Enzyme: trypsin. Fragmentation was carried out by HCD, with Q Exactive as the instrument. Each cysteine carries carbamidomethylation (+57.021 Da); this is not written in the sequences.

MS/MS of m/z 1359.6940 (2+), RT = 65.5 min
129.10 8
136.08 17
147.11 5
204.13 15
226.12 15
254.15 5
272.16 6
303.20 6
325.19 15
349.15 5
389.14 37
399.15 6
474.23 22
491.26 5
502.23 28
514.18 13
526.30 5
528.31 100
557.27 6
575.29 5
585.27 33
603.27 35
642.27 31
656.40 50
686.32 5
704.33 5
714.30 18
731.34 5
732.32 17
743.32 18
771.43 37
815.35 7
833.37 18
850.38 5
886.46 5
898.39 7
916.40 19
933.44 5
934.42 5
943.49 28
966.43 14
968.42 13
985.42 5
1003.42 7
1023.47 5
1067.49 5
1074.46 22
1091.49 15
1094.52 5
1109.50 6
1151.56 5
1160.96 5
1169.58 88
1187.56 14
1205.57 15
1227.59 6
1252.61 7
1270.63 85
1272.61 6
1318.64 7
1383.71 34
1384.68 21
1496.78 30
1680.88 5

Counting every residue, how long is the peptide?
The peptide is 27 residues long.

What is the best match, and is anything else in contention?
QGYGLTETTSAILITPEGDDKPGAVGK
Reliability: very high

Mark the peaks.
528.31 y6, 1169.58 y12, 1270.63 y13, 656.40 y7, 389.14 b4-NH3, 771.43 y8, 603.27 b6-NH3, 1383.71 y14, 642.27 int PEGDDK, 1496.78 y15, 943.49 y10, 502.23 b5-NH3, 833.37 b8-NH3, 136.08 Y immonium, 732.32 b7-NH3, 325.19 int PGAV, 226.12 int PGA, 1205.57 b12-NH3, 1091.49 b11-H2O, 204.13 y2, 514.18 int PEGDD, 129.10 y1-H2O, 1318.64 b13-NH3, 1252.61 y13-H2O, 399.15 int PEGD, 272.16 int GLT, 303.20 y3, 1109.50 b11, 850.38 b8, 1680.88 y17, 886.46 y9, 934.42 b9-NH3, 147.11 y1, 1151.56 y12-H2O, 933.44 b9-H2O, 254.15 int GLT-H2O, 731.34 b7-H2O, 349.15 b3

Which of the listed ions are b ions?
b3, b8 and b11.